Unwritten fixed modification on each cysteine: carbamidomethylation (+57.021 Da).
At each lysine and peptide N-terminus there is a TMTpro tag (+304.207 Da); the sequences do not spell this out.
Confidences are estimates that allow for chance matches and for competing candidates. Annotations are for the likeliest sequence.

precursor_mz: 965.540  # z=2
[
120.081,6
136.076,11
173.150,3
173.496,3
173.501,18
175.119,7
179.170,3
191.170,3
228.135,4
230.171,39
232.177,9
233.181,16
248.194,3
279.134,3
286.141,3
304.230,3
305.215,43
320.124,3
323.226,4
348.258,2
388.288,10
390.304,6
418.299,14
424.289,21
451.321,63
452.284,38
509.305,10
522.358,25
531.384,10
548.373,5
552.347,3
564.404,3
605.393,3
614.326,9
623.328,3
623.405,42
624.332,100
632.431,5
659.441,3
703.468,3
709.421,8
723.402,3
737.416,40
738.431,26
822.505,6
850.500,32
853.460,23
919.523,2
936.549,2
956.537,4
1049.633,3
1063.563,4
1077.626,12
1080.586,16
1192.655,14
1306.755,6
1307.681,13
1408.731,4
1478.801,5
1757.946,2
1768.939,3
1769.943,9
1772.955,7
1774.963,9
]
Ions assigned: y1 +K = 451.321 | y2 +A = 522.358 | y3 +T = 623.405 | y4 +D = 738.431 | y5 +D = 853.460 | y7 +NI = 1080.586 | y9 +LL = 1306.755 | y11 +GD = 1478.801 | b1 +F = 452.284 | b2 +G = 509.305 | b3 +D = 624.332 | b4 +L = 737.416 | b5 +L = 850.500 | b7 +NI = 1077.626 | b8 +D = 1192.655 | b9 +D = 1307.681 | b10 +T = 1408.731 | y3-H2O = 605.393 | y7-NH3 = 1063.563 | a1 = 424.289 | a4 = 709.421 | a5 = 822.505 | a7 = 1049.633 | prec-H2O^2+ = 956.537 | int(LN) = 228.135 | int(GDL) = 286.141 | immonium F = 120.081 | tag ion = 305.215
Leading candidate: FGDLLNIDDTAK (99%)
Formula: C74[13C]14H142N16[15N]4O27
Theoretical neutral mass: 1929.0704 Da
Backbone bonds with an ion: 10 of 11
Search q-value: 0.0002
Protein: Sorbin and SH3 domain containing 1 (Sorbs1, A0ABK0LDC1)
Species: Rattus norvegicus
Order not shown by the fragments: N6-I7

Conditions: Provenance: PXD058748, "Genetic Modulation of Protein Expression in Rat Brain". Sampled organism(s): Rattus norvegicus. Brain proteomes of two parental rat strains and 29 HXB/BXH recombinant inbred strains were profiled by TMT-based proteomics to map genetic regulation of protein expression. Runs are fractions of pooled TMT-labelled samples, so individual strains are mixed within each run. Protein digestion was performed with trypsin. Data were collected with HCD fragmentation on Orbitrap Fusion.